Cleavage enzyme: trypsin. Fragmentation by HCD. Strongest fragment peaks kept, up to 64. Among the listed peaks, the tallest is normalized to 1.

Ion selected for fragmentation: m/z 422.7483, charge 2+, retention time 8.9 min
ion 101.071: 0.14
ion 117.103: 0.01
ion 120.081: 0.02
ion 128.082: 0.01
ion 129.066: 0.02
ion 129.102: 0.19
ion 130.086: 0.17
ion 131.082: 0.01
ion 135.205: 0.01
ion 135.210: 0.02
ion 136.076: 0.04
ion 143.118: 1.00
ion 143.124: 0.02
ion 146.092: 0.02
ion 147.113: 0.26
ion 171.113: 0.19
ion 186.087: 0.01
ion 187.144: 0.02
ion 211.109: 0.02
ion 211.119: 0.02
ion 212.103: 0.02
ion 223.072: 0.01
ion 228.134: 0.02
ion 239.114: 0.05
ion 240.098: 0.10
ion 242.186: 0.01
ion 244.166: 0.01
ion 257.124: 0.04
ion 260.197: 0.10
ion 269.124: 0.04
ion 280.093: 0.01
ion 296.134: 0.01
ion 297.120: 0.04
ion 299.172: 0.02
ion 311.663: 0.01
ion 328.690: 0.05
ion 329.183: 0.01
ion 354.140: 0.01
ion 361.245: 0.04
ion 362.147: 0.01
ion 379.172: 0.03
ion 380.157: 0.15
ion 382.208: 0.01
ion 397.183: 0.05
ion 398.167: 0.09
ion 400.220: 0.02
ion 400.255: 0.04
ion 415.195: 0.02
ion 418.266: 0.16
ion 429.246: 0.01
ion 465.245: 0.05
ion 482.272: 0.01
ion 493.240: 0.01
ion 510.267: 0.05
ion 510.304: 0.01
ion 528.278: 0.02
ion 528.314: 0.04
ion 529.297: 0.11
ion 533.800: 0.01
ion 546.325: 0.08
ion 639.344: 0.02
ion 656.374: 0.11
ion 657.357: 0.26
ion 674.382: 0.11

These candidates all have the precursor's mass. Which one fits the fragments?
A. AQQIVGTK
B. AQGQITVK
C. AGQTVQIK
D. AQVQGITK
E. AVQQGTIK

AVQQGTIK, labeled E. Matched b and y ions by option: 1 for A, 2 for B, 5 for C, 5 for D and 8 for E.

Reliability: very high, 99%
Fragment ions: Imm-Q = 101.071, y1-H2O = 129.102, y1-NH3 = 130.086, a2 = 143.118, y1 = 147.113, b2 = 171.113, int QG = 186.087, int VQ = 228.134, y2-H2O = 242.186, int QQ = 257.124, y2 = 260.197, b3 = 299.172, y6-H2O^2+ = 328.690, y6-NH3^2+ = 329.183, y3 = 361.245, int QGTI = 400.220, y4-H2O = 400.255, int QQGT = 415.195, y4 = 418.266, y5-H2O = 528.314, y5-NH3 = 529.297, y5 = 546.325, y6-H2O = 656.374, y6-NH3 = 657.357, y6 = 674.382